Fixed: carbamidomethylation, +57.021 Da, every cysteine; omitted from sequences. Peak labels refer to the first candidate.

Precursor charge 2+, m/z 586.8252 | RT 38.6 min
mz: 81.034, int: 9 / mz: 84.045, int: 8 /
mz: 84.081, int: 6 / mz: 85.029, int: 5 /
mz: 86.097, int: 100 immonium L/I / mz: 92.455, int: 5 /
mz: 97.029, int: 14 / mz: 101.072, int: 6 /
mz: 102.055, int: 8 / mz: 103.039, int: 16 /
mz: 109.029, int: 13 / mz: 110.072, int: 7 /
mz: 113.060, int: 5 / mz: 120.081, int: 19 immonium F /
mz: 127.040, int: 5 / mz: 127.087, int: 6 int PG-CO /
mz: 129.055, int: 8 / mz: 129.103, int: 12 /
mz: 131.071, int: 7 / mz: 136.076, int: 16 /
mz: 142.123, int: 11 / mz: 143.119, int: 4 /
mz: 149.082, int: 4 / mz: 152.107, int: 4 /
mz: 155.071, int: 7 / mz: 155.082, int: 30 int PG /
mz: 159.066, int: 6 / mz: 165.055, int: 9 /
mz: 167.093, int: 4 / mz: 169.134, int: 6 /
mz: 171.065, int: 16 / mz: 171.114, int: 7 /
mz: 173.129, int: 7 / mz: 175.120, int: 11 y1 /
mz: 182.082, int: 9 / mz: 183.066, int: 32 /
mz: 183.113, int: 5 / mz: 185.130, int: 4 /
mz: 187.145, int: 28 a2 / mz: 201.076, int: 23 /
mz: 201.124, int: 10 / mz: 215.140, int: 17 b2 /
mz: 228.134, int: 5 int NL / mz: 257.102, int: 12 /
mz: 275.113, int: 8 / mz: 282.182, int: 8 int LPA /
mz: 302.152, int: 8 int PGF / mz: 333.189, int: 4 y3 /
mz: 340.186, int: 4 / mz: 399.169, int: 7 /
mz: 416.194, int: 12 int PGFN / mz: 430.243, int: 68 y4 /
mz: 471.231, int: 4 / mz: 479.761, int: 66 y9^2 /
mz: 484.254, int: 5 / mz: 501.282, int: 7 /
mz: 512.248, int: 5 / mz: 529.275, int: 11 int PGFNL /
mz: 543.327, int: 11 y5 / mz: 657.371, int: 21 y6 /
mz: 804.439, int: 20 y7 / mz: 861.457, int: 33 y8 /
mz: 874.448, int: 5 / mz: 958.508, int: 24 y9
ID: ITPGFNLPASR (99%)
Mods: none; Formula: C53H85N15O15; Explained intensity: 57%; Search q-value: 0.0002

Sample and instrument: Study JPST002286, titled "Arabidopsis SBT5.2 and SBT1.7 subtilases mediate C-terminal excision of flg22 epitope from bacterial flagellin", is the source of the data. Recorded for this sample: organism: Arabidopsis thaliana; strain: Columbia; material: submerged culture medium; genotype: wild type; medium: B5 liquid medium with 1% sucrose; extract: Lys-C/trypsin digest. The protease used was trypsin. Fragment spectra were generated by HCD and measured on Q Exactive.